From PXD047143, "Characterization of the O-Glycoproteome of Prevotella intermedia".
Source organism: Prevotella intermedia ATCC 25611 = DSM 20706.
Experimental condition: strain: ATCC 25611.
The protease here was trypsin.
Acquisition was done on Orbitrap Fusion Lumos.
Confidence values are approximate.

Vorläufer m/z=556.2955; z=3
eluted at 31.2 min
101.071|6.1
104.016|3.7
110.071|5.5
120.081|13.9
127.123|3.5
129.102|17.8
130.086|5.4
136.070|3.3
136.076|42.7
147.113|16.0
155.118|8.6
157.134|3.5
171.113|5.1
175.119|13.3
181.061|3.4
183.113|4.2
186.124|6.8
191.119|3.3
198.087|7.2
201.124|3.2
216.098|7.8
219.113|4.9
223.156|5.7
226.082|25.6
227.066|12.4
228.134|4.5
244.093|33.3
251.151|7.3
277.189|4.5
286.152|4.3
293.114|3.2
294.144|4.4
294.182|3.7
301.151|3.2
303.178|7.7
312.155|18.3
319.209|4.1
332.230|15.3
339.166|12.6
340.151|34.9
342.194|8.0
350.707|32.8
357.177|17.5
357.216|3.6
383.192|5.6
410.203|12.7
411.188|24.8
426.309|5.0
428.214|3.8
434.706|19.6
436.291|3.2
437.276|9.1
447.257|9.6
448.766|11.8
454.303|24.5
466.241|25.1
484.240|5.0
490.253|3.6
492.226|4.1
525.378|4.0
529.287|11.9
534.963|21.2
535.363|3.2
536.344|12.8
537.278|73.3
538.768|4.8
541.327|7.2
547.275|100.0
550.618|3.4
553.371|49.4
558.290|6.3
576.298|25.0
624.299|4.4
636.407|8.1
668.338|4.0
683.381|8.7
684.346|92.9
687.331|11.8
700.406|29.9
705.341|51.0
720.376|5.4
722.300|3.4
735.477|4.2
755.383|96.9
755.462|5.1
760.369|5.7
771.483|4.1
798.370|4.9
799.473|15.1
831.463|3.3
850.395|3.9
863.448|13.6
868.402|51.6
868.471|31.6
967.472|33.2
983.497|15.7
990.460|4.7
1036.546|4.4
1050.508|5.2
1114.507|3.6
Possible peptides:
* (+26.02)-KLSVVM(+15.99)VYEEDGKK | 90%
Modified residues: an acetaldehyde adduct on the N-terminus and oxidation on M6
Calculated mass: 1665.8648 Da
Intensity explained: 41%
Bonds covered: 10 of 13
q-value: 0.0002
Residues whose order the peaks leave open: L2-V4, G12-K13
Peak identities:
127.123	a1+
129.102	y1-H2O+
130.086	y1-NH3+
136.076	imm Y
147.113	y1+
155.118	b1+
183.113	LS-H2O internal
186.124	GK internal
201.124	LS internal
277.189	b5++
293.114	YE internal
301.151	DGK internal
332.230	y3+
342.194	b6-NH3++
350.707	b6++
426.309	a4+
434.706	y7++
436.291	b4-H2O+
437.276	b4-NH3+
447.257	y4+
454.303	b4+
484.240	y8++
525.378	a5+
534.963	precursor-CH4SO+++
535.363	b5-H2O+
536.344	b5-NH3+
550.618	precursor-NH3+++
553.371	b5+
558.290	y5-H2O+
576.298	y5+
636.407	b6-CH4SO+
683.381	b6-NH3+
687.331	y6-H2O+
700.406	b6+
705.341	y6+
735.477	b7-CH4SO+
771.483	a7+
799.473	b7+
850.395	y7-H2O+
868.402	y7+
967.472	y8+
1050.508	y9-CH4SO+
1114.507	y9+